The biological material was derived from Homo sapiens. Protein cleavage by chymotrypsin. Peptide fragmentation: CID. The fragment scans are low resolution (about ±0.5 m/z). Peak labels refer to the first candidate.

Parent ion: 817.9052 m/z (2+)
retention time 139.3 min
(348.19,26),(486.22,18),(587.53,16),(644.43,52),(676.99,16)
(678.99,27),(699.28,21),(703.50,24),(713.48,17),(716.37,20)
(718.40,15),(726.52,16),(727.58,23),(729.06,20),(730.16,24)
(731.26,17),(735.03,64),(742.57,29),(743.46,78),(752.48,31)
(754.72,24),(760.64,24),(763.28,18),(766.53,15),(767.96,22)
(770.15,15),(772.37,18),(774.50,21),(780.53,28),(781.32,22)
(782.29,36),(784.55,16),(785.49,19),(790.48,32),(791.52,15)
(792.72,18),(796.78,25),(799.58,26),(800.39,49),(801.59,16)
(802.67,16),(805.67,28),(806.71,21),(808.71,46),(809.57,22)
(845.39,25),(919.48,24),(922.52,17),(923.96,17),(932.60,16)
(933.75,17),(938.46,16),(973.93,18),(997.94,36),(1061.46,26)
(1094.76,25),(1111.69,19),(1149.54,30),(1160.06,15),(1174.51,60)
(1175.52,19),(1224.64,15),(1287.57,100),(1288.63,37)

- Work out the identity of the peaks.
  1287.57 b12; 1174.51 b11; 808.71 p-H2O++; 1288.63 b12 isotope; 790.48 y7; 1149.54 y10; 348.19 y3; 1061.46 b10; 845.39 b8; 703.50 y6; 919.48 y8; 716.37 b7; 1175.52 b11 isotope; 486.22 b5; 772.37 y7-H2O; 791.52 y7 isotope

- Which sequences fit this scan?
  ALSDVTEESEIISEL - 0.99

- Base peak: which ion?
  That's b12 at m/z 1287.57, in other words the first 12 residues (ALSDVTEESEII), charge 1+.